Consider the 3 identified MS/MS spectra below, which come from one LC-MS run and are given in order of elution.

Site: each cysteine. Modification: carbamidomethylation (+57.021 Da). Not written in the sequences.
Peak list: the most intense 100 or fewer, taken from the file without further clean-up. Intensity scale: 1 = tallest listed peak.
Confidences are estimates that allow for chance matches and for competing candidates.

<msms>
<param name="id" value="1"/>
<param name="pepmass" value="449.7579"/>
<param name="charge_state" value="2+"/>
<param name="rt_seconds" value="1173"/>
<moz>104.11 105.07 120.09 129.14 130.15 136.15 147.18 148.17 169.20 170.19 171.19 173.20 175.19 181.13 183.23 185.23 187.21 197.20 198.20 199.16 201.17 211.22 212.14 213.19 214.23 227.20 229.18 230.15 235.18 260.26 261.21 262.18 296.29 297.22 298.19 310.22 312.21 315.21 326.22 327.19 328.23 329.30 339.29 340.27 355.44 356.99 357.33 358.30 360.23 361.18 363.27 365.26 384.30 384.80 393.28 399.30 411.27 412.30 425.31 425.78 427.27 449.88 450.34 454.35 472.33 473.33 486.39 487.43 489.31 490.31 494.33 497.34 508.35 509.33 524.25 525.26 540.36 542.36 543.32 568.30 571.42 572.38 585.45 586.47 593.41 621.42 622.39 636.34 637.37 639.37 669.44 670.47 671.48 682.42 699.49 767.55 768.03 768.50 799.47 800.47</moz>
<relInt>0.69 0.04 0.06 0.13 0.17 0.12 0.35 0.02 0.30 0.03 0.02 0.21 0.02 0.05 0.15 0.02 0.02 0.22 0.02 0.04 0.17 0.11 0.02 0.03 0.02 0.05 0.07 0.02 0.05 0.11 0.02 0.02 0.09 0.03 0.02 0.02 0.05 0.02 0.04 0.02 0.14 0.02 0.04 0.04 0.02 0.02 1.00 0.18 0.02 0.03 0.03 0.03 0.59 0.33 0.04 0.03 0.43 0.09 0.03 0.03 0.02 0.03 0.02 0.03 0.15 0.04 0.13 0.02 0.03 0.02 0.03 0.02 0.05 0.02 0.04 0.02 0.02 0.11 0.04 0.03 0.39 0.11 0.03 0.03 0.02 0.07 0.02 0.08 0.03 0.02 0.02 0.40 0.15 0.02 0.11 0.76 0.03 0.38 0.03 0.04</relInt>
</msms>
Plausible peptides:
- MPVVDPIK (confident)
Interpreted peaks: 129.14 (y1-H2O); 130.15 (y1-NH3); 147.18 (y1); 201.17 (a2); 211.22 (b2-H2O); 229.18 (b2); 260.26 (y2); 310.22 (b3-H2O); 328.23 (b3); 339.29 (y3-H2O); 357.33 (y3); 358.30 (y3 isotope); 384.30 (y7^2); 399.30 (a4); 427.27 (b4); 454.35 (y4-H2O); 472.33 (y4); 473.33 (y4 isotope); 524.25 (b5-H2O); 542.36 (b5); 543.32 (b5 isotope); 571.42 (y5); 572.38 (y5 isotope); 621.42 (b6-H2O); 622.39 (b6-H2O isotope); 639.37 (b6); 670.47 (y6); 671.48 (y6 isotope); 767.55 (y7)

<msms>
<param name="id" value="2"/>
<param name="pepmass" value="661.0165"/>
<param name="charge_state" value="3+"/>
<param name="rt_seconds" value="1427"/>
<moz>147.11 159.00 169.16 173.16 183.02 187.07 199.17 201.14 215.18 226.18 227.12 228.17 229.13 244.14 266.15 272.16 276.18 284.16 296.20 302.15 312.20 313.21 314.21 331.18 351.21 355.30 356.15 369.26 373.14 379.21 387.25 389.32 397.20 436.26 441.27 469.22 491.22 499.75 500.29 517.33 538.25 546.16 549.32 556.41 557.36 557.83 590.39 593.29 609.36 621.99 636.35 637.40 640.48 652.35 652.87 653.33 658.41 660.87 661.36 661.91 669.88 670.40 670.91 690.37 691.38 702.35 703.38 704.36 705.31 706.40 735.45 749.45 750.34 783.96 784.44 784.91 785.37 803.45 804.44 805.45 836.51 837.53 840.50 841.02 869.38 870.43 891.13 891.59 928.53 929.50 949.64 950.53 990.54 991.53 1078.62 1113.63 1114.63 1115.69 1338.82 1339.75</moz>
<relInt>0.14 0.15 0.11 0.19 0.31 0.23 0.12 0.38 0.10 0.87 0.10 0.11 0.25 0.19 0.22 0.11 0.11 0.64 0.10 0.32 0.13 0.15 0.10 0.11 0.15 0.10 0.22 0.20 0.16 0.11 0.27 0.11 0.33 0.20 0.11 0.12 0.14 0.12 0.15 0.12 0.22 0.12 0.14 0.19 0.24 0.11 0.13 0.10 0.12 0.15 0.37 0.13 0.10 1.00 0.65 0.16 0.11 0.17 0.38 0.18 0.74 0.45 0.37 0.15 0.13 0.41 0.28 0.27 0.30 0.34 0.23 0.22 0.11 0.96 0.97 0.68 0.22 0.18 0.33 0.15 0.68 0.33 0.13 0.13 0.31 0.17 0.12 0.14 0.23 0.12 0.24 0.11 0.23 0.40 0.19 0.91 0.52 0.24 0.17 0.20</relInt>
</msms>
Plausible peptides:
- EATLPMPKPVTNPSEIEK (confident)
Interpreted peaks: 147.11 (y1); 173.16 (a2); 183.02 (b2-H2O); 201.14 (b2); 276.18 (y2); 284.16 (b3-H2O); 302.15 (b3); 389.32 (y3); 397.20 (b4-H2O); 557.36 (y10^2); 640.48 (b12^2); 669.88 (y12^2); 702.35 (y6); 735.45 (y13^2); 783.96 (y14^2); 840.50 (y15^2 or a8); 891.13 (y16^2); 1113.63 (y10); 1114.63 (y10 isotope); 1338.82 (y12)

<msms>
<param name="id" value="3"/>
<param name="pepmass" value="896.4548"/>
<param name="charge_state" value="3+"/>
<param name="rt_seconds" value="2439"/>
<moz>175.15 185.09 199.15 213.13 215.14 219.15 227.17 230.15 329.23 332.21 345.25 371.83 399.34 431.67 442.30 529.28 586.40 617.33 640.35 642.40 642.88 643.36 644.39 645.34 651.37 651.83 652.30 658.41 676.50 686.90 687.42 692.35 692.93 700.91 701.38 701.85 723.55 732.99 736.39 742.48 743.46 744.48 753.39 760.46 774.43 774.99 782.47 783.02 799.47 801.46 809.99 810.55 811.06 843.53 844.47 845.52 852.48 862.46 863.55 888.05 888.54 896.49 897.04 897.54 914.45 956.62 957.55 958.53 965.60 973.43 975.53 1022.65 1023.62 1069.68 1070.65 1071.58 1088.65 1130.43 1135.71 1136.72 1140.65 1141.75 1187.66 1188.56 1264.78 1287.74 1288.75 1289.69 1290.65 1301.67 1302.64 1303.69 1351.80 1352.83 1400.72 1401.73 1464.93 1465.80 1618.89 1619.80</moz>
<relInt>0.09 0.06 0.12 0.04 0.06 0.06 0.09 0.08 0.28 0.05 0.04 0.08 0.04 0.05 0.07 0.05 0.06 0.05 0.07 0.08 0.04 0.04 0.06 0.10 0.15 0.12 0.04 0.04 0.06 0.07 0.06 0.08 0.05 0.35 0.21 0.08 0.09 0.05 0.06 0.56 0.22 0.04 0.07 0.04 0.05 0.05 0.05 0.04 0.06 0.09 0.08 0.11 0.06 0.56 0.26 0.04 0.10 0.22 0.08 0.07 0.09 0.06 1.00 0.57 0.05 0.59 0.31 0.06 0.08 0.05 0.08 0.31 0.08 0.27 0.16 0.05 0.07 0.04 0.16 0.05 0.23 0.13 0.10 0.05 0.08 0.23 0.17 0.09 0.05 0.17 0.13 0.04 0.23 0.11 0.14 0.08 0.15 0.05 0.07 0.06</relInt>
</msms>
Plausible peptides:
- ILSDHFSNTDGNVFAIITPQQVDR (confident)
Interpreted peaks: 175.15 (y1); 227.17 (b2); 371.83 (y6^2); 642.40 (b12-H2O^2); 644.39 (y11^2); 645.34 (y5); 651.37 (b12^2); 700.91 (b13^2); 742.48 (y6); 743.46 (y6 isotope); 774.43 (b14^2); 782.47 (b7-H2O); 809.99 (b15^2); 843.53 (y7); 844.47 (y7 isotope); 914.45 (b8); 956.62 (y8); 957.55 (y8 isotope); 973.43 (b18^2); 1069.68 (y9); 1070.65 (y9 isotope); 1140.65 (y10); 1141.75 (y10 isotope); 1187.66 (b11 or y21^2); 1287.74 (y11); 1288.75 (y11 isotope); 1301.67 (b12); 1302.64 (b12 isotope); 1400.72 (b13); 1401.73 (b13 isotope); 1618.89 (b15); 1619.80 (b15 isotope)

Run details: Sample species: Nitrosopumilus maritimus SCM1. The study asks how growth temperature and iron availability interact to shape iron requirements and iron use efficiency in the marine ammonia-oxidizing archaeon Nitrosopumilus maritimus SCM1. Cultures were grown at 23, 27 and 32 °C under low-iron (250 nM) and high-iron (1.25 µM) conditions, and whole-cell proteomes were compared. Recorded for this sample: strain: SCM1; material: whole cells; medium: trace metal clean medium with 1 mM ammonia. Digest: trypsin. MS used: Orbitrap Fusion. MS2 resolution: low (0.5 m/z tolerance).